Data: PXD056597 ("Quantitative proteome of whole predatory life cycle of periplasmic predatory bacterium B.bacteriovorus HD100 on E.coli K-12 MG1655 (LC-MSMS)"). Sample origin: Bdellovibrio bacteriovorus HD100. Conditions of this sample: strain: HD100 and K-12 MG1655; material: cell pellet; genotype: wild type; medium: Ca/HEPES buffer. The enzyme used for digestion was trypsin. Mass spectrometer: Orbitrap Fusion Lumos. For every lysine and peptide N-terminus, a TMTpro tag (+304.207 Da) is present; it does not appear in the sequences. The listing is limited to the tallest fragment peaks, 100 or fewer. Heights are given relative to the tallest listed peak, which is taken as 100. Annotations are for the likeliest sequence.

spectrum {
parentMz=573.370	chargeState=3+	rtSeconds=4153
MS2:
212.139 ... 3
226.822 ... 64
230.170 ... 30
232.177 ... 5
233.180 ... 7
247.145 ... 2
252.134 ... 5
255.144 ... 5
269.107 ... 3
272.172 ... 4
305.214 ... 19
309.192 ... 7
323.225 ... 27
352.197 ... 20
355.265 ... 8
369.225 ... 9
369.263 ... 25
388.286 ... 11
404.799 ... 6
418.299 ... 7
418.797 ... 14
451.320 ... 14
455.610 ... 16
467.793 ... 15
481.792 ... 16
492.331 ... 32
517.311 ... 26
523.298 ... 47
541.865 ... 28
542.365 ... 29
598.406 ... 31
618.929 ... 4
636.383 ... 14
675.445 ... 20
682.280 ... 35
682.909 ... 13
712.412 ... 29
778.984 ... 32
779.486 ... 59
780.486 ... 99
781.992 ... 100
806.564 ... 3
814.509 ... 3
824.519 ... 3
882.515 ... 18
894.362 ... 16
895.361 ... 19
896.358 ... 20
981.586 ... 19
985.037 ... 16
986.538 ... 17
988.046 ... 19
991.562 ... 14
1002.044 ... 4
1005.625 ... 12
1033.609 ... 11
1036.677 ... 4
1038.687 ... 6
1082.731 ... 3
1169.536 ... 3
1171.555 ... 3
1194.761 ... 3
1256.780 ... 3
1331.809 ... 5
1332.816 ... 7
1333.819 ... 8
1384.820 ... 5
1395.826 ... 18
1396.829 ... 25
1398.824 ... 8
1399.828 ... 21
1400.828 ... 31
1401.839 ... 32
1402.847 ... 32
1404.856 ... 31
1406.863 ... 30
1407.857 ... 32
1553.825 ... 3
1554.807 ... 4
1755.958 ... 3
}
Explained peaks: y2 = 272.172, y3 = 369.225, y5 = 523.298, y6 = 636.383, y8 = 882.515, y9 = 981.586, b1++ = 369.263, b2++ = 418.797, b3++ = 492.331, b4 = 1082.731, b4++ = 541.865, b5++ = 598.406, b7++ = 675.445, y2-NH3 = 255.144, y3-NH3 = 352.197, intact tag = 305.214, b4++ iso1 = 542.365
First choice: KVFVLPGPPR, very strong
PTMs: only the fixed ones | Molecular formula: C70[13C]14H138N16[15N]4O17 | Calculated mass: 1717.0900 Da | Backbone bonds with an ion: 7 of 9 | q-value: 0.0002 | Protein: Nucleotide-utilizing enzyme (cinA, Q6MNP3) | Order not fixed by the main ion series: P6-G7, P9-R10